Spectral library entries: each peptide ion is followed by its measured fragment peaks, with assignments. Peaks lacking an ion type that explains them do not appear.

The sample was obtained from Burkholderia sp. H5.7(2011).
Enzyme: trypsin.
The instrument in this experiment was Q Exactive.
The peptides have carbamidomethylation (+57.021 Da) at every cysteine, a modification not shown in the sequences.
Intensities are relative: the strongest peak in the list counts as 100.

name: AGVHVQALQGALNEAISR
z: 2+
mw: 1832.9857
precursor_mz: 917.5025
mz_array: [175.119, 237.135, 262.148, 337.197, 365.193, 436.264, 446.269, 464.261, 592.316, 663.353, 689.362, 776.439, 802.445, 803.928, 873.467, 904.495, 908.988, 930.502, 1058.553, 1171.649, 1242.682, 1370.736, 1371.720, 1469.809]
intensity_array: [7, 13, 8, 35, 82, 26, 8, 74, 32, 35, 9, 23, 9, 35, 10, 13, 42, 66, 48, 50, 57, 100, 41, 59]
annotation: ["y1", "int. VH", "y2", "a4", "b4", "a5", "y4", "b5", "b6", "b7", "y6", "b8", "y7", "y15(2+)", "y8", "b9", "prec-NH3(2+)", "y9", "y10", "y11", "y12", "y13", "b14-NH3", "y14"]
Conf.: confident, 99%